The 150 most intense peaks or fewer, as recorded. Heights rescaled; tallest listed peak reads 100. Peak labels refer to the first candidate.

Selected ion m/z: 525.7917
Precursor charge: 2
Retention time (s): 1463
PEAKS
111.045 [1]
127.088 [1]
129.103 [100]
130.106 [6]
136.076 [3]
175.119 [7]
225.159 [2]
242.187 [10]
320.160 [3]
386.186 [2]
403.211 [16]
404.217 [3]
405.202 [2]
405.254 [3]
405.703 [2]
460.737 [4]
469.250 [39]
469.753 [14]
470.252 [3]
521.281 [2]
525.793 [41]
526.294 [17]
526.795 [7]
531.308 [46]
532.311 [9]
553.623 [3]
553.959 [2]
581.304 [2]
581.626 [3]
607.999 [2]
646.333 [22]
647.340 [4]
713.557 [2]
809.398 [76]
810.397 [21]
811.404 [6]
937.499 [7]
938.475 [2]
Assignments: 136.08 Imm-Y, 175.12 y1, 225.16 b2-17, 242.19 b2, 386.19 y3-17, 403.21 y3, 404.22 y3 M+1, 405.20 y6^2+, 405.25 b3, 405.70 y6^2+ M+1, 460.74 y7-17^2+, 469.25 y7^2+, 469.75 y7^2+ M+1, 470.25 y7^2+ M+2, 525.79 parent^2+, 526.29 parent^2+ M+1, 526.80 parent^2+ M+2, 531.31 y4, 532.31 y4 M+1, 646.33 y5, 647.34 y5 M+1, 809.40 y6, 810.40 y6 M+1, 811.40 y6 M+2, 937.50 y7
Candidates, best first:
  IKYDKPMR, secure, 99%
Chemical formula: C47H79N13O12S | Calculated monoisotopic mass: 1049.5692 Da | Intensity explained: 74% | From protein: 5-hydroxytryptamine receptor 3C (HTR3C, Q8WXA8) | Position in protein: 150-157 | Stretches of unproven order: P6-M7

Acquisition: organism=Homo sapiens. For digestion, trypsin was used. Fragmentation was done with HCD.